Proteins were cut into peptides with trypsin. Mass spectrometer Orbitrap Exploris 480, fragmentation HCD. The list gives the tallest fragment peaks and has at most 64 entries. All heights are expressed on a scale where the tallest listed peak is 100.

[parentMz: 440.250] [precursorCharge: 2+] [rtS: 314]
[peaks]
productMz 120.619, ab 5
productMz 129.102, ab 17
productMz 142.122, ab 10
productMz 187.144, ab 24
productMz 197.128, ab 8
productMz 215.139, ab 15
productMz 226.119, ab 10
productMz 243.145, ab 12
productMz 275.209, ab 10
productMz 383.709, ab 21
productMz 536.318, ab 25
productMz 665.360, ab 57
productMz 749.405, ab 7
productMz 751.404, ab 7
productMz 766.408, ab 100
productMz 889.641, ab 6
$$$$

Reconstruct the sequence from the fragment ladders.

With m/z 440.250 and charge 2+, the precursor has a neutral mass of 878.485 Da.

y series, C-terminal residue first, counted from water plus a proton (19.018):
y2 275.209: +256.191 = maybe K + K
y4 536.318: +261.109 = tentatively F + N, order unknown
y5 665.360: +129.042 = E
y6 766.408: +101.048 = T
Step from the last y ion to MH+: 113.08 = L/I

Reading, N- to C-terminus: LTE<gap 261.109><gap 256.191> (unresolved stretches are given as masses). Mass does not tell L from I, so L stands for either.

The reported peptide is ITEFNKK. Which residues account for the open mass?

- FN: calculated 261.111, observed 261.109
- KK: calculated 256.190, observed 256.191
Calculated mass 878.486 Da; observed 878.485 Da.

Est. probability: 99%
Peak assignments:
275.209	y2 +KK
536.318	y4 +FN
665.360	y5 +E
766.408	y6 +T
383.709	y6²⁺
215.139	b2 +IT
129.102	y1-H2O
197.128	b2-H2O
187.144	a2
243.145	internal NK